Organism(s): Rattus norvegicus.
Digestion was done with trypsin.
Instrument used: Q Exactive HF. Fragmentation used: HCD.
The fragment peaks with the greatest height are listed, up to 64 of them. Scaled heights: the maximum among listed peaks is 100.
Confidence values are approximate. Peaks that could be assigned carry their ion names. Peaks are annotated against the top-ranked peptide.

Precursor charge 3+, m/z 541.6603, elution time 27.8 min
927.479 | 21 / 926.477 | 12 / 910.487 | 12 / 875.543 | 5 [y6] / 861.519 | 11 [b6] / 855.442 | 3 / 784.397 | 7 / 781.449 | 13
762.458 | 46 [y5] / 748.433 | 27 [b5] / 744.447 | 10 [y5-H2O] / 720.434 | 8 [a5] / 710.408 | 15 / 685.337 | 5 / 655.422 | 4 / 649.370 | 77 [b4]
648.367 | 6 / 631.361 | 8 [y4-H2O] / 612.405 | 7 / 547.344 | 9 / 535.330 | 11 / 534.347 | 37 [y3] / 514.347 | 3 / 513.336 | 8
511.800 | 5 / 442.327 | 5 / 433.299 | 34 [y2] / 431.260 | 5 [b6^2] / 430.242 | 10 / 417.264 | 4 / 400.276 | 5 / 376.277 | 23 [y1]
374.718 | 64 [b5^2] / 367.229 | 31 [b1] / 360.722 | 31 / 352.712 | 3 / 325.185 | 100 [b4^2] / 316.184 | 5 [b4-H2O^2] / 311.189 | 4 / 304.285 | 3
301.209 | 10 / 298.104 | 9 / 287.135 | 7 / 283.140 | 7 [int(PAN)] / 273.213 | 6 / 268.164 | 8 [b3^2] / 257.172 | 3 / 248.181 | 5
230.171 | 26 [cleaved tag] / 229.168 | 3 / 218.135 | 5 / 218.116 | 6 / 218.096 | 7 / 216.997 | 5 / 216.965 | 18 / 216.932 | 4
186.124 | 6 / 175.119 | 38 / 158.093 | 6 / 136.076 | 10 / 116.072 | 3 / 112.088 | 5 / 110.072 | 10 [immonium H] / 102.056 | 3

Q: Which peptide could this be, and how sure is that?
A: (tmt)-HPANVILDTGK(tmt) (prob. 99%)

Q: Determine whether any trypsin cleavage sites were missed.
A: Count: 0.

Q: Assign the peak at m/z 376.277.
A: The peak at m/z 376.277 is y1: the last residue (K), charge 1+.

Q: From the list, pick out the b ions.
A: b1, b3, b4, b5 and b6.

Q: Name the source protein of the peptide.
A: MIA SH3 domain ER export factor 3 (Mia3, A0ABK0LMS4), residues 765 to 775; the same sequence is also encoded elsewhere (other genes: 1).